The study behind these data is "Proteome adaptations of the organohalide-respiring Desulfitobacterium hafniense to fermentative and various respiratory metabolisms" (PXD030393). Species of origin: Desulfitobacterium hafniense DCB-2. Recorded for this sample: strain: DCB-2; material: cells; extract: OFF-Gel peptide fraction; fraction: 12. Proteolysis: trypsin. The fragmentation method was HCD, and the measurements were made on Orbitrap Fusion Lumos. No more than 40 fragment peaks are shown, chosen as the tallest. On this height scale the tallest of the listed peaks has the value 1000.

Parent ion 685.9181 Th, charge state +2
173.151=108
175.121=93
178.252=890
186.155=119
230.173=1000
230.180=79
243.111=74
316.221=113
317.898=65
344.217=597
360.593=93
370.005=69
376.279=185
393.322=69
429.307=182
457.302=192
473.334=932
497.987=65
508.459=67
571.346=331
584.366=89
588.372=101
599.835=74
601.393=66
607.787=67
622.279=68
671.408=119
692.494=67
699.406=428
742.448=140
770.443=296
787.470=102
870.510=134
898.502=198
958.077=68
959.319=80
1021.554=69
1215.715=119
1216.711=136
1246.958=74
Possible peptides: {"[TMT6plex]-NLNQAQPK[TMT6plex]": 0.99}
Modifications: a TMT 6/10/11-plex tag on the N-terminus and a TMT 6/10/11-plex tag on K8 | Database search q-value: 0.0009 | Taxon: Desulfitobacterium hafniense | Measured neutral mass: 1369.822 Da | Stretches of unproven order: none
Ions assigned: 230.173 = whole tag | 243.111 = int. NQ | 316.221 = a1 | 344.217 = b1 | 376.279 = y1 | 429.307 = a2 | 457.302 = b2 | 473.334 = y2 | 571.346 = b3 | 584.366 = y3-NH3 | 601.393 = y3 | 671.408 = a4 | 699.406 = b4 | 742.448 = a5 | 770.443 = b5 | 870.510 = a6 | 898.502 = b6